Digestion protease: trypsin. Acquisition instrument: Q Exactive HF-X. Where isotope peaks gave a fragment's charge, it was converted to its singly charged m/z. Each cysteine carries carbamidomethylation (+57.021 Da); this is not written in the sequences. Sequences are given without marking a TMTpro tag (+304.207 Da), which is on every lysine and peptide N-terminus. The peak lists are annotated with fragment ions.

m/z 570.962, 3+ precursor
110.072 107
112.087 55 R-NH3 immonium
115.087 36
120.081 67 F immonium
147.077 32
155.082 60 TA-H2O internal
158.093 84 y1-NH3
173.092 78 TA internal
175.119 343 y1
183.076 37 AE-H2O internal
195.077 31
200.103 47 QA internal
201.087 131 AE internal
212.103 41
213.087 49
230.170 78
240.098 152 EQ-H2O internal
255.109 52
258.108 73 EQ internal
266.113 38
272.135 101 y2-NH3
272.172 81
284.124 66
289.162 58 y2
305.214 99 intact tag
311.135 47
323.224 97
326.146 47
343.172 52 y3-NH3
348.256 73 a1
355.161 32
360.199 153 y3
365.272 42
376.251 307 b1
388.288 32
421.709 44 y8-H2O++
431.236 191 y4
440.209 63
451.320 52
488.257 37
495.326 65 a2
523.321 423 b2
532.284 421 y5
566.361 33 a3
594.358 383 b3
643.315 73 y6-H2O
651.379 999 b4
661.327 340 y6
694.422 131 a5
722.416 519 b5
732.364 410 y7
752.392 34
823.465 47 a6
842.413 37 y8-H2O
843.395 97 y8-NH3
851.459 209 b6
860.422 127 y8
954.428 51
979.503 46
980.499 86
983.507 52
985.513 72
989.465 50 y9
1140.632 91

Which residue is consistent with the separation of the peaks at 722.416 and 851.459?
The distance between the peaks is 129.043, which fits the residue mass of glutamate (E), 129.043.

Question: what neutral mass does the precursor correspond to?
1709.864 Da, i.e. (m/z − 1.00728) × 3.

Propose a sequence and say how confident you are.
AFAGAEQAETAANR (prob. 99%)

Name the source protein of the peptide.
Alpha-actinin-2 (ACTN2, P35609), residues 255 to 268 (other genes whose proteins hold it: 1).